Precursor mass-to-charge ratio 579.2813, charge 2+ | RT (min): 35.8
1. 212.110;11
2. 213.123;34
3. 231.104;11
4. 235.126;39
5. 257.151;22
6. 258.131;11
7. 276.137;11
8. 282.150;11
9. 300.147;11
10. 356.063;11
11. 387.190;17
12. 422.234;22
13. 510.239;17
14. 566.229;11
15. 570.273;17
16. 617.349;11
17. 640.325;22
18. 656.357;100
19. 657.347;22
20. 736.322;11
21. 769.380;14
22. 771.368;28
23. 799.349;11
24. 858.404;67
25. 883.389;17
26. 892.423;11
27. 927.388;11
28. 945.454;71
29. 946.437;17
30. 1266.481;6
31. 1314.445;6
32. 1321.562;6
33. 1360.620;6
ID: [+42.0106]-GLSSDPHFQK, confident, 99%
Modified residues: acetylation on the N-terminus
Chemical formula: C51H76N14O17
Calculated mass: 1156.5513 Da
Share of listed intensity explained: 59%
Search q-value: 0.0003
From protein: Glucose-6-phosphate isomerase (gpia, A0A8C7PFP7)
Taxon: Oncorhynchus mykiss
Ions assigned: 213.123 [b2], 282.150 [b3-H2O], 387.190 [b4], 422.234 [y3], 510.239 [int. PHFQ], 570.273 [p-H2O(2+)], 656.357 [y5], 736.322 [b7], 771.368 [y6], 858.404 [y7], 883.389 [b8], 945.454 [y8]

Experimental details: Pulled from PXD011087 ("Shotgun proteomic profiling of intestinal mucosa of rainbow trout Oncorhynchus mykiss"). The sample was sourced from Oncorhynchus mykiss. Proteins were cut into peptides with trypsin. Mass spectrometer used: TripleTOF 5600.